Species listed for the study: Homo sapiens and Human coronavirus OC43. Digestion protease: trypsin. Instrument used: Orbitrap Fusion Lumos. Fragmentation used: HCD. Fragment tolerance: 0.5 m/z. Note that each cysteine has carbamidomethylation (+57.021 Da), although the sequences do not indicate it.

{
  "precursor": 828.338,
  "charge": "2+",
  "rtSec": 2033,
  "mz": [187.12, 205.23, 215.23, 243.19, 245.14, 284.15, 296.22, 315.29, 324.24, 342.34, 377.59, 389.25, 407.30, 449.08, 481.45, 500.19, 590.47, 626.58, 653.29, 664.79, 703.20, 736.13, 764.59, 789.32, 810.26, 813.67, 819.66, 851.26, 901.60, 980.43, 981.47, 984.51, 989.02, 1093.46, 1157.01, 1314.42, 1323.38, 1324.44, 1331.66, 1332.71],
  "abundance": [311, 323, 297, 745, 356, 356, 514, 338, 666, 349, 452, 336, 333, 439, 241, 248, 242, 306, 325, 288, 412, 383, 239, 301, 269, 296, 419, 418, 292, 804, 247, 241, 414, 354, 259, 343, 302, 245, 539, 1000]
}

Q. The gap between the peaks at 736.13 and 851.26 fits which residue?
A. A residue mass of 115.03, that of aspartate (D), matches the observed gap of 115.13.

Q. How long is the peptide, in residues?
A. 14 amino acid residues.

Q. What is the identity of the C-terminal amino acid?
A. Lysine, K.

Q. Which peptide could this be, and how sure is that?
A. FGEDNLEDDDVEMK
Probability: 0.99
Other contenders: none

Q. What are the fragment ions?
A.
| m/z | ion |
|---|---|
| 407.30 | y3 |
| 736.13 | y6 |
| 851.26 | y7 |
| 980.43 | y8 |
| 1093.46 | y9 |
| 205.23 | b2 |
| 449.08 | b4 |
| 187.12 | b2-H2O |
| 819.66 | parent-H2O²⁺ |
| 981.47 | y8 isotope |